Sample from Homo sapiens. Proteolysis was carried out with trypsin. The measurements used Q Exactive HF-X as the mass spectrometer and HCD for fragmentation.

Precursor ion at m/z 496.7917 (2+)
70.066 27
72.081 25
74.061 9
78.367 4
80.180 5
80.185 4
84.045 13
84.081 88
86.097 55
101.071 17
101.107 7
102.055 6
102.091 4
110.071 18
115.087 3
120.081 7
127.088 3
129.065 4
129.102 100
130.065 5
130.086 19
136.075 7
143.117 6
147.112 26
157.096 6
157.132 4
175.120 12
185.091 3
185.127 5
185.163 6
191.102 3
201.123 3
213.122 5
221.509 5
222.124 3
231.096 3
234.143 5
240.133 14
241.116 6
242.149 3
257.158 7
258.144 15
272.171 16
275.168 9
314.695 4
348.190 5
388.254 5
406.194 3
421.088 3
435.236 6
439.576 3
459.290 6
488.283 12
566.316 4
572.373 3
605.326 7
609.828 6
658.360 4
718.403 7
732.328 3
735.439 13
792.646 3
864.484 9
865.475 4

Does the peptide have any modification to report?
None to report.

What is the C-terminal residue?
K (lysine).

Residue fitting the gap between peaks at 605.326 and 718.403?
gap=113.077; residue=leucine or isoleucine (L/I); residue mass=113.084

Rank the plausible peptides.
{"KEYLALQK": 0.99}

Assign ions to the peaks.
ion	m/z
y_1-H2O	129.102
immonium K-NH3	84.081
immonium L/I	86.097
y_1	147.112
y_1-NH3	130.086
immonium Q	101.071
b_2	258.144
b_2-H2O	240.133
y_6	735.439
immonium E-H2O	84.045
prec-NH3++	488.283
y_7	864.484
y_2	275.168
a_1	101.107
immonium Y	136.075
b_6	718.403
y_2-H2O	257.158
b_5	605.326
immonium E	102.055
b_2-NH3	241.116
y_4	459.290
y_3	388.254
internal YLA	348.190
y_5	572.373
internal EYL	406.194

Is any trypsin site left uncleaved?
missed=1; after K1.

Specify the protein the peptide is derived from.
La-related protein 7 (LARP7, Q4G0J3), residues 389 to 396.

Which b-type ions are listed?
b2, b5 and b6.